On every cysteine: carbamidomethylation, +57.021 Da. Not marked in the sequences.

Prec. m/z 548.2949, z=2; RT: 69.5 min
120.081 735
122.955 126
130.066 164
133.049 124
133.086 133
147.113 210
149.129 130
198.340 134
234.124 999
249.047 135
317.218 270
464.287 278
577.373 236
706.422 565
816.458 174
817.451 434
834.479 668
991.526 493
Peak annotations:
mz,ion
120.081,immonium F
147.113,y1+
234.124,a2+
317.218,y3+
464.287,y4+
577.373,y5+
706.422,y6+
816.458,y7-H2O+
817.451,y7-NH3+
834.479,y7+
Likeliest peptide: NFQELFGIK
Est. probability: 99%
Theoretical neutral mass: 1094.5760 Da; Cleavages seen: 6 of 8; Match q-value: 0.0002; From protein: Carboxypeptidase (AO090010000534, Q2TWJ3)

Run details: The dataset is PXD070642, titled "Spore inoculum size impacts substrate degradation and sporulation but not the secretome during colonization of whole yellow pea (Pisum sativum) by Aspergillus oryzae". Organisms in this study: Lathyrus oleraceus and Aspergillus oryzae RIB40. Sample details: material: aqueous extract of colonized pea; time: 7 days; medium: whole yellow pea (solid-state fermentation). Digest: trypsin. The experiment used Orbitrap Exploris 480 as its mass spectrometer.